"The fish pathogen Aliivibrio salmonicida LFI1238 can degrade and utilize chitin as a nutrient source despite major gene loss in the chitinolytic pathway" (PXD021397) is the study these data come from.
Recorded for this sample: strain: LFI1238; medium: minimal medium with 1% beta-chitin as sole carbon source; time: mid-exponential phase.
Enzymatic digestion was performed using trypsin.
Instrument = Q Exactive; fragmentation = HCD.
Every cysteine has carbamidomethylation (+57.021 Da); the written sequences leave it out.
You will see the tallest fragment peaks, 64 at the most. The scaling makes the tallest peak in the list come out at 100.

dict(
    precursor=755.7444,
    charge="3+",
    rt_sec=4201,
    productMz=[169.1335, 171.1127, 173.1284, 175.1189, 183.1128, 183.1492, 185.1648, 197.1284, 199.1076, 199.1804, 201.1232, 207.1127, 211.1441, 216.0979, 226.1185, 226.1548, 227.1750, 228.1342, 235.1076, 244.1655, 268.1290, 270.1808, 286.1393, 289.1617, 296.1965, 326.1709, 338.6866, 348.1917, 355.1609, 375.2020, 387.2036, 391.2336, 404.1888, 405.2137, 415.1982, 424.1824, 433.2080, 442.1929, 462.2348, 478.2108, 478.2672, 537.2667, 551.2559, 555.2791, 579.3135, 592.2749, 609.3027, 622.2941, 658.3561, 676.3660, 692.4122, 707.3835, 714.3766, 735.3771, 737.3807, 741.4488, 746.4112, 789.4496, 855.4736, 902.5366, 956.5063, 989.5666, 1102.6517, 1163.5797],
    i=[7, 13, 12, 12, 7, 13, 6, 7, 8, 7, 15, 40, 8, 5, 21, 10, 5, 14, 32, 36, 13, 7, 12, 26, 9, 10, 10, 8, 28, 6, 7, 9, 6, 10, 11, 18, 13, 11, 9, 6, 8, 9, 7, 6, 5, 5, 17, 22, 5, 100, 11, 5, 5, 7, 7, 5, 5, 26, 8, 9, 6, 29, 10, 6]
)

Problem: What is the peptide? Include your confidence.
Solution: SFINFPQESLISLIPTSFPK
Estimated probability: 99%

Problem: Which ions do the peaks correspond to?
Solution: 244.1655 y2 | 391.2336 y3 | 478.2672 y4 | 579.3135 y5 | 676.3660 y6 | 338.6866 y6²⁺ | 789.4496 y7 | 902.5366 y8 | 989.5666 y9 | 1102.6517 y10 | 235.1076 b2 | 348.1917 b3 | 462.2348 b4 | 609.3027 b5 | 1163.5797 b10 | 226.1548 y2-H2O | 658.3561 y6-H2O | 592.2749 b5-NH3 | 207.1127 a2 | 171.1127 PT-CO internal | 173.1284 SL-CO internal | 183.1128 SL-H2O internal | 183.1492 IP-CO internal | 199.1076 PT internal | 199.1804 LI-CO internal | 201.1232 SL internal | 211.1441 IP internal | 226.1185 PQ internal | 227.1750 LI internal | 228.1342 IN internal | 268.1290 PTS-H2O internal | 286.1393 PTS internal | 355.1609 PQE internal | 375.2020 FIN internal | 433.2080 PTSF internal | 442.1929 PQES internal | 555.2791 PQESL internal

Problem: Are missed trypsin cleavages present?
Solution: Zero missed sites.

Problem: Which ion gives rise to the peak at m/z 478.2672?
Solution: At m/z 478.2672: y4, corresponding to the last 4 residues (SFPK), charge 1+.

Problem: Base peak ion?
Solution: m/z 676.3660 = y6; the last 6 residues (PTSFPK), charge 1+.